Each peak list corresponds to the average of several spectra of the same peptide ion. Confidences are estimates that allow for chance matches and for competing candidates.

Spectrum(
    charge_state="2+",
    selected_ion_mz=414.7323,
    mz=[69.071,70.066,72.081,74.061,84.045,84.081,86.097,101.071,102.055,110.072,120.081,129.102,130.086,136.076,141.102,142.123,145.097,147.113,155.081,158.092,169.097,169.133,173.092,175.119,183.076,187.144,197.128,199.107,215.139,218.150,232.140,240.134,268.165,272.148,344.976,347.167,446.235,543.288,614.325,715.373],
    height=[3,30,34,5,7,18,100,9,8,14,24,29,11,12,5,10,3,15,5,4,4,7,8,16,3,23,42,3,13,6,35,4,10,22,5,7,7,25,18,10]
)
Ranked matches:
1) ITAPVDGR	0.99
Monoisotopic mass: 827.4501 Da
Cleavages seen: 7 of 7
Order not fixed by the main ion series: none
Peaks accounted for: y1 (175.119) | y2 (232.140) | y3 (347.167) | y4 (446.235) | y5 (543.288) | y5²⁺ (272.148) | y6 (614.325) | y7 (715.373) | b2 (215.139) | y1-NH3 (158.092) | b2-H2O (197.128) | b3-H2O (268.165) | a2 (187.144) | int(AP-CO) (141.102) | int(TA-CO) (145.097) | int(TA-H2O) (155.081) | int(AP) (169.097) | int(TA) (173.092) | P immonium (70.066) | V immonium (72.081) | T immonium (74.061) | L/I immonium (86.097)

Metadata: Taxonomy: Escherichia coli. The method of fragmentation was HCD.